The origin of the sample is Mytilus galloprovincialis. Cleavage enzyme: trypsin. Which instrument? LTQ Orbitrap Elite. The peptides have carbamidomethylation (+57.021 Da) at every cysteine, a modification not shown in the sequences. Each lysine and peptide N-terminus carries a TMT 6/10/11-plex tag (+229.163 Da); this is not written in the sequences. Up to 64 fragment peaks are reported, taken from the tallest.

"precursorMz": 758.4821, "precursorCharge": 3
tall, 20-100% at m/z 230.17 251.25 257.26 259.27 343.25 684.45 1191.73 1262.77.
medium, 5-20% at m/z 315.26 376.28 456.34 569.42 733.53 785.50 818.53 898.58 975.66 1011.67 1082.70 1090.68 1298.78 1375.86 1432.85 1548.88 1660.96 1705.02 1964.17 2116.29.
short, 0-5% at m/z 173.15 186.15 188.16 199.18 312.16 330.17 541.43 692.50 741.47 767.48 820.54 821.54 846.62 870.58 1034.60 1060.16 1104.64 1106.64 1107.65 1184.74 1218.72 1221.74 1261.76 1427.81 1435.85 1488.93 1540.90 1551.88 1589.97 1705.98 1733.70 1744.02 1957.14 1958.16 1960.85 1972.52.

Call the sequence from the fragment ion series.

Since the precursor at m/z 758.4821 has charge 3+, its neutral mass is 2272.424 Da.

y-ion ladder, read starting at the C-terminus, from H2O plus a proton (19.018):
y1 376.28: +357.26 = K(+229.16)
y2 733.53: +357.25 = K(+229.16)
y3 846.62: +113.09 = L/I
y4 975.66: +129.04 = E
y5 1090.68: +115.02 = D
y6 1191.73: +101.05 = T
y7 1262.77: +71.04 = A
y8 1375.86: +113.09 = L/I
y9 1488.93: +113.07 = L/I
y11 1705.02: +216.09 = possibly D + T, or E + S
How far from the last y ion to MH+? 568.41 = residues not identified by this step

b ions in order from the N-terminus, measured from a proton (1.007):
b1 343.25: +342.24 = L/I with the terminal +229.16
b2 456.34: +113.09 = L/I
b3 569.42: +113.08 = L/I
b4 684.45: +115.03 = D
b5 785.50: +101.05 = T
b6 898.58: +113.08 = L/I
b7 1011.67: +113.09 = L/I
b8 1082.70: +71.03 = A
b10 1298.78: +216.08 = possibly D + T, or E + S
b11 1427.81: +129.03 = E
b12 1540.90: +113.09 = L/I
From the final b ion to the full peptide (MH+, water subtracted): 714.52 = perhaps K(+229.16) + K(+229.16)

LLLDTLLATDELKK is the matched peptide, and its calculated mass is 2272.423 Da. The ladders do not distinguish L from I.

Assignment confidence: 99%
Fragment assignments:
* 230.17 = whole tag
* 684.45 = b4
* 1262.77 = y7
* 343.25 = b1
* 1191.73 = y6
* 456.34 = b2
* 898.58 = b6
* 1375.86 = y8
* 785.50 = b5
* 315.26 = a1
* 1011.67 = b7
* 376.28 = y1
* 569.42 = b3
* 733.53 = y2
* 1090.68 = y5
* 1082.70 = b8
* 1298.78 = b10
* 1705.02 = y11
* 975.66 = y4
* 1488.93 = y9
* 330.17 = LDT internal
* 1427.81 = b11
* 767.48 = b5-H2O
* 1540.90 = b12
* 870.58 = a6
* 312.16 = LDT-H2O internal
* 846.62 = y3
* 541.43 = a3